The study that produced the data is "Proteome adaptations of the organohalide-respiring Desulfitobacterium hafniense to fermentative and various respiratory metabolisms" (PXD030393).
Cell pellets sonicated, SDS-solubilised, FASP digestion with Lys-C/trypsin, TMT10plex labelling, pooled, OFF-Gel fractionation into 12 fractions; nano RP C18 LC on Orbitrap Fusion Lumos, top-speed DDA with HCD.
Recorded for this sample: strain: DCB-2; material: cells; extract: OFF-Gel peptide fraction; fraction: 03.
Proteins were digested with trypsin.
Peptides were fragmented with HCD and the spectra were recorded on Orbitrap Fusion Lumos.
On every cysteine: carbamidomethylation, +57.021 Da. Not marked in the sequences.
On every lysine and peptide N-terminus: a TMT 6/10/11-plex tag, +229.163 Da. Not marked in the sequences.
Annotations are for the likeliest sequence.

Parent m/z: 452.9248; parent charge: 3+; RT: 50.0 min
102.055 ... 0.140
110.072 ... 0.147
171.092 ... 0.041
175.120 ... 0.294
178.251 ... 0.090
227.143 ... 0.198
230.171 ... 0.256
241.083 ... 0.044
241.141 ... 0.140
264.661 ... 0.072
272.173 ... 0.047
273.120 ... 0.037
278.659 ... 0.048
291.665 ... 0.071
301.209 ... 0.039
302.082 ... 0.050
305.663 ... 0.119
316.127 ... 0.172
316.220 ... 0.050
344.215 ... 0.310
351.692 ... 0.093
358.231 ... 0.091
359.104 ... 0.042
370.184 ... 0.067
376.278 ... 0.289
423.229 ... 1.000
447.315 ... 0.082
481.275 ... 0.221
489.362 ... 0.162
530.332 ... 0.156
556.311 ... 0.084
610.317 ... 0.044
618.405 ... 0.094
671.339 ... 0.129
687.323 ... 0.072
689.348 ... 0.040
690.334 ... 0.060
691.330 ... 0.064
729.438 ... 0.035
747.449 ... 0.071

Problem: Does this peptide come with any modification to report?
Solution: No, none to report.

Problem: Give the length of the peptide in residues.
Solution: 7 residues.

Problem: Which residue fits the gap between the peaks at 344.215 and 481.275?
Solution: The interval measures 137.060 and matches histidine (H), residue mass 137.059.

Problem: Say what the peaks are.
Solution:
- 376.278: y1
- 489.362: y2
- 618.405: y3
- 747.449: y4
- 344.215: b1
- 481.275: b2
- 241.141: b2²⁺
- 610.317: b3
- 305.663: b3²⁺
- 370.184: b4²⁺
- 729.438: y4-H2O
- 316.220: a1
- 102.055: immonium E
- 110.072: immonium H
- 230.171: cleaved tag

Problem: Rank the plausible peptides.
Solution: NHEEELK
Posterior probability: 99%

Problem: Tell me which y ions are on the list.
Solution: y1, y2, y3 and y4.